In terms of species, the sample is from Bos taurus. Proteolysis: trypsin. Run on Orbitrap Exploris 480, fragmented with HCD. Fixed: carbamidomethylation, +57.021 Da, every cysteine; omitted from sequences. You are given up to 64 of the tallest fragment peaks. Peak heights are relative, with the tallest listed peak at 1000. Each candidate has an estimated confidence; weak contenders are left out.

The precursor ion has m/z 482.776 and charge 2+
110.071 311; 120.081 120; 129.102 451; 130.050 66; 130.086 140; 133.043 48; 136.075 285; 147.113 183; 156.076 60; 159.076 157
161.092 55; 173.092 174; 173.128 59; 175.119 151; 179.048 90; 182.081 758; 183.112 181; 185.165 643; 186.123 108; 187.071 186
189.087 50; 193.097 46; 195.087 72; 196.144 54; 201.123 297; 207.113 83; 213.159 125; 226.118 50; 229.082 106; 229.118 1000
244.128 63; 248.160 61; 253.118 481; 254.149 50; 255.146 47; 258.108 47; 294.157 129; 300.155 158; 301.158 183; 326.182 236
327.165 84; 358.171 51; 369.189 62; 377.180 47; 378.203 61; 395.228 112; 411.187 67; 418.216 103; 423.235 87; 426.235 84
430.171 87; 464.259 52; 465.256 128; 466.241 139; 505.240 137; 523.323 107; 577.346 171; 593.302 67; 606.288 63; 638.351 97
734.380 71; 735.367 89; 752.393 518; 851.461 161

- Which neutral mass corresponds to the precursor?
  By the relation M = (m/z − 1.00728) × 2, M is 963.537 Da.

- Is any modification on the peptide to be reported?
  No, nothing to report.

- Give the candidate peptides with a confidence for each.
  LVNDKFTK (confidence 99%)

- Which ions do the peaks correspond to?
  120.081 immonium F | 129.102 y1-18 | 130.086 y1-17 | 147.113 y1 | 185.165 a2 | 213.159 b2 | 248.160 y2 | 358.171 NDK internal | 378.203 y3-17 | 395.228 y3 | 426.235 y7^2 | 505.240 NDKF internal | 523.323 y4 | 638.351 y5 | 734.380 y6-18 | 735.367 y6-17 | 752.393 y6 | 851.461 y7